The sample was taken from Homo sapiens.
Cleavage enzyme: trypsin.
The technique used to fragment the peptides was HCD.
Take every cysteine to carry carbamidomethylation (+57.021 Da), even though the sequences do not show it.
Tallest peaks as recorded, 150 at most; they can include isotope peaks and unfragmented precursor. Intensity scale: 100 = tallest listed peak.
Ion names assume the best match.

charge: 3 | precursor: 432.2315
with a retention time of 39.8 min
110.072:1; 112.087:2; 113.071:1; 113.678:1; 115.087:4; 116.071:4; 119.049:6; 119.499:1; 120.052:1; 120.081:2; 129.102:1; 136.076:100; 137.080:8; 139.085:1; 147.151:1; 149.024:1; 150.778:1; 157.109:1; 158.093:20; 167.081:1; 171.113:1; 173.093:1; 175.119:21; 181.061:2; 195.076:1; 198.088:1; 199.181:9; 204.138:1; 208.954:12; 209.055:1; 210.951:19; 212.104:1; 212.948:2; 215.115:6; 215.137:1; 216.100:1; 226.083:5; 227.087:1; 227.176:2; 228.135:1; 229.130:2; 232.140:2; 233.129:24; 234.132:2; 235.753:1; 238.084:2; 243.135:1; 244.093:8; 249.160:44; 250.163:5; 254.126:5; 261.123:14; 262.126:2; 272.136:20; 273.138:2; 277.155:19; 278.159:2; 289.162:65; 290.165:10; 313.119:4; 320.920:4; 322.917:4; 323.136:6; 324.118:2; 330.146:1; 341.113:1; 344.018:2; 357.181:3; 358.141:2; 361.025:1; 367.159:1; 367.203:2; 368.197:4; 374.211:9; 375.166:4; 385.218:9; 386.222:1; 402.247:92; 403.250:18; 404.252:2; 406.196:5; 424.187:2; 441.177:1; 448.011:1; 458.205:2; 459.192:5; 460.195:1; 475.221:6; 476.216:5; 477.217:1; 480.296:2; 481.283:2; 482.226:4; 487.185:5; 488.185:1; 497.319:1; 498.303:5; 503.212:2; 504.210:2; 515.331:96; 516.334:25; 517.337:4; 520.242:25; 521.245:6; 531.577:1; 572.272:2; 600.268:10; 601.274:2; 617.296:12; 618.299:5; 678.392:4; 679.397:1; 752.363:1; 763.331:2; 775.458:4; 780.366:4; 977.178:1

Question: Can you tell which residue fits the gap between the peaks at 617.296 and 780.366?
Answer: The interval measures 163.070 and matches tyrosine (Y), residue mass 163.063.

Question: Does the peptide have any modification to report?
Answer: No modifications to list.

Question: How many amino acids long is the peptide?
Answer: 11 residues.

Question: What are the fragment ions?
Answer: 175.119 y_1, 232.140 y_2, 289.162 y_3, 402.247 y_4, 515.331 y_5, 678.392 y_6, 775.458 y_7, 277.155 b_2, 406.196 b_3, 520.242 b_4, 617.296 b_5, 780.366 b_6, 157.109 y_1-H2O, 158.093 y_1-NH3, 215.115 y_2-NH3, 272.136 y_3-NH3, 385.218 y_4-NH3, 498.303 y_5-NH3, 503.212 b_4-NH3, 600.268 b_5-NH3, 763.331 b_6-NH3, 249.160 a_2, 752.363 a_6, 171.113 int(IG), 199.181 int(LI-CO), 212.104 int(NP), 216.100 int(EN-CO), 226.083 int(EN-H2O), 227.176 int(LI), 228.135 int(IGG), 233.129 int(PY-CO), 243.135 int(IE), 244.093 int(EN), 261.123 int(PY), 357.181 int(IEN), 374.211 int(PYL), 375.166 int(NPY), 504.210 int(ENPY), 112.087 immonium R-NH3, 136.076 immonium Y, 137.080 immonium Y iso1, 227.087 int(EN-H2O) iso1, 234.132 int(PY-CO) iso1, 250.163 a_2 iso1, 262.126 int(PY) iso1, 273.138 y_3-NH3 iso1, 278.159 b_2 iso1, 290.165 y_3 iso1, 386.222 y_4-NH3 iso1, 403.250 y_4 iso1, 404.252 y_4 iso2, 516.334 y_5 iso1, 517.337 y_5 iso2, 521.245 b_4 iso1, 601.274 b_5-NH3 iso1, 618.299 b_5 iso1, 679.397 y_6 iso1

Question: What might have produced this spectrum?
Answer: YIENPYLIGGR [99%]

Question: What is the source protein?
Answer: Probable tubulin polyglutamylase TTLL9 (TTLL9, Q3SXZ7), residues 213 to 223.

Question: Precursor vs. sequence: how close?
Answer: Calculated m/z 432.2312 implies an error of +0.7 ppm.

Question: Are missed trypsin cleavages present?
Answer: It has none.

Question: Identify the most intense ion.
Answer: m/z 136.076 is immonium Y: the immonium ion of tyrosine.